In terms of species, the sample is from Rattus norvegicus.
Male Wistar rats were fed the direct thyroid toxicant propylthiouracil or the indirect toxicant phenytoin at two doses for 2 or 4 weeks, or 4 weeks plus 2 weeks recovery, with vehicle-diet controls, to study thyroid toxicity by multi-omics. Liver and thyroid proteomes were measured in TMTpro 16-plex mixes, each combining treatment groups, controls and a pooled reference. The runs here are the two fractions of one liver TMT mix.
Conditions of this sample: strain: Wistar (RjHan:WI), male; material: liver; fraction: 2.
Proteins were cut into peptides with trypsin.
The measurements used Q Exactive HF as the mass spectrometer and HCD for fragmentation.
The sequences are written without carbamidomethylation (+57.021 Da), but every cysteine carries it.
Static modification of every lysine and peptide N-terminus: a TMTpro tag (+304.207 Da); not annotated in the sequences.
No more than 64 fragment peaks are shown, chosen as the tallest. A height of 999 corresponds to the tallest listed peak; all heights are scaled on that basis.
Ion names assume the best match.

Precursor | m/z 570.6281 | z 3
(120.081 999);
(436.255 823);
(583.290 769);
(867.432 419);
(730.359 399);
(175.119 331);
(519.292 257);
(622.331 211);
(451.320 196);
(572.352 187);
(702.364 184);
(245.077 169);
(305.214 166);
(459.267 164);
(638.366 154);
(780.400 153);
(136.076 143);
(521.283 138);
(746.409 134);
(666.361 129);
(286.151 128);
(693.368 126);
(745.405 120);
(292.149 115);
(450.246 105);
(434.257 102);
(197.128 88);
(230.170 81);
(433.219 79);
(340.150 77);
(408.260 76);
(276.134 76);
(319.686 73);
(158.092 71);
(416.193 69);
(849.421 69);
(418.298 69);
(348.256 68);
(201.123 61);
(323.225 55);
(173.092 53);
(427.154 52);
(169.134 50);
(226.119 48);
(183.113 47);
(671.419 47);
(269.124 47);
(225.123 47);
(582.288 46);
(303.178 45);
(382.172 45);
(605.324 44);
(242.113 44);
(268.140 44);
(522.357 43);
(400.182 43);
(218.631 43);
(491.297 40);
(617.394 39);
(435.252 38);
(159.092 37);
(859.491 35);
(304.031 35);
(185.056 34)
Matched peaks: 175.119 -> y1 +R; 303.178 -> y2 +Q; 450.246 -> y3 +F; 521.283 -> y4 +A; 622.331 -> y5 +T; 693.368 -> y6 +A; 780.400 -> y7 +S; 867.432 -> y8 +S; 436.255 -> b1 +M; 583.290 -> b2 +M[Oxidation]; 730.359 -> b3 +F; 158.092 -> y1-NH3; 286.151 -> y2-NH3; 433.219 -> y3-NH3; 849.421 -> y8-H2O; 519.292 -> b2-CH4SO; 666.361 -> b3-CH4SO; 408.260 -> a1; 702.364 -> a3; 173.092 -> internal AT; 183.113 -> internal LS-H2O; 201.123 -> internal LS; 276.134 -> internal FQ; 120.081 -> Imm-F; 305.214 -> whole tag
Ranked matches:
#1 MM[Oxidation]FLSSATAFQR [0.98]
Error: +1.4 ppm; Explained intensity: 67%; Bonds covered: 11 of 11; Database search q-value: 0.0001; From protein: Microsomal glutathione S-transferase 1 (Mgst1, P08011); Organism: Rattus norvegicus; Precursor neutral mass: 1708.862 Da